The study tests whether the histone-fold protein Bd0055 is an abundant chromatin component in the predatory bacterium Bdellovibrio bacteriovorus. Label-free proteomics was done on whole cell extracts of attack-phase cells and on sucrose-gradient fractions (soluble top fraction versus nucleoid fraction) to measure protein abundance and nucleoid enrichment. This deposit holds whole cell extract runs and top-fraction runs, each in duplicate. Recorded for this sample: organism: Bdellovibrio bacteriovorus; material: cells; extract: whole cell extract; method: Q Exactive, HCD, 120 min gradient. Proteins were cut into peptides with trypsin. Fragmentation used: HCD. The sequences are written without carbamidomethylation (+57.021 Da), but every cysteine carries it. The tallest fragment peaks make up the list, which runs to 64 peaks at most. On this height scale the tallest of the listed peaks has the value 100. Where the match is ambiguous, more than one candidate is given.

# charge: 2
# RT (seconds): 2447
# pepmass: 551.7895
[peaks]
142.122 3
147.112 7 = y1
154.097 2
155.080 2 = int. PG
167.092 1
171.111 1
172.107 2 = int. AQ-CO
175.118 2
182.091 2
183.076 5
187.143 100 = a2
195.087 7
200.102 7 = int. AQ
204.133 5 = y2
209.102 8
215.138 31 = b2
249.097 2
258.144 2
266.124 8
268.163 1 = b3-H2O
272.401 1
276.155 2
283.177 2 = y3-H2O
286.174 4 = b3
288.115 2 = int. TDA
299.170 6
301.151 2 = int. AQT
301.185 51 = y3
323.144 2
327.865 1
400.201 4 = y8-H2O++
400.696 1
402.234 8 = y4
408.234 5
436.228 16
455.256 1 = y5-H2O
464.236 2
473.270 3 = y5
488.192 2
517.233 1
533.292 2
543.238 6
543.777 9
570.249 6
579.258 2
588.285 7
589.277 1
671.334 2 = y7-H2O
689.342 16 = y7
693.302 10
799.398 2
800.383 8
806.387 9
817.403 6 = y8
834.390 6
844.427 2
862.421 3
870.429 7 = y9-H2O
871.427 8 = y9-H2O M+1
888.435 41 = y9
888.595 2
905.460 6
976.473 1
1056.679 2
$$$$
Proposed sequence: TIAQTDATPGK [99%]
Chemical formula: C46H79N13O18
Monoisotopic mass: 1101.5666 Da
Intensity explained: 66%
Bond coverage: 8 of 10
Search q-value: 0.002
Measured neutral mass: 1101.564 Da